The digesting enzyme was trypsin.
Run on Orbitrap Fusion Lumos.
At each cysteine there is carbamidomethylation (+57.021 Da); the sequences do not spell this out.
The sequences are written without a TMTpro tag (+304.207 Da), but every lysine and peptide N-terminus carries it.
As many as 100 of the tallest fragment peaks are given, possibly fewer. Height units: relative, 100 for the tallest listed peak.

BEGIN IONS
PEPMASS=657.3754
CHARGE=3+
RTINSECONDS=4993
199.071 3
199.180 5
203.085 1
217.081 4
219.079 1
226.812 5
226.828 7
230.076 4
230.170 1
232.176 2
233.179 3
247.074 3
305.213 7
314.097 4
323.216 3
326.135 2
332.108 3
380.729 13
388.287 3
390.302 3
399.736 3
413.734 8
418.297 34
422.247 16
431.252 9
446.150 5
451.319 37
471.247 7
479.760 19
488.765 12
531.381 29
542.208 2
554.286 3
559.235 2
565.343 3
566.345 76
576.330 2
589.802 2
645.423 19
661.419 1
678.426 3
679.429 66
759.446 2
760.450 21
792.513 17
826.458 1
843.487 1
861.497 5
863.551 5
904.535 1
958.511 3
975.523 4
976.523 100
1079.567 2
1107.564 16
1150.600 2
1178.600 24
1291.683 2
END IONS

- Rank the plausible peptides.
  LLNDTDMAIIDK
Confidence: 0.99
Not ruled out: none close

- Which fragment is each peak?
  int DT-H2O (199.071), int MA (203.085), int DT (217.081), int DM-CO (219.079), int ND (230.076), int DM (247.074), intact tag (305.213), int DTD-H2O (314.097), int DTD (332.108), a1 (390.302), b1 (418.297), int NDTD (446.150), y1 (451.319), b2 (531.381), y2 (566.345), b3 (645.423), y3-H2O (661.419), y3 (679.429), b4 (760.450), y4 (792.513), b5-H2O (843.487), b5 (861.497), y5 (863.551), b6-H2O (958.511), b6 (976.523), a7 (1079.567), b7 (1107.564), a8 (1150.600), b8 (1178.600), b9 (1291.683)

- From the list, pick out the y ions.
  y1, y2, y3, y4 and y5.

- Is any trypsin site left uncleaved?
  The peptide contains none.

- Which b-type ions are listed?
  b1, b2, b3, b4, b5, b6, b7, b8 and b9.

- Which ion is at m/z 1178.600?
  What appears at m/z 1178.600 is b8, namely the first 8 residues (LLNDTDMA), charge 1+.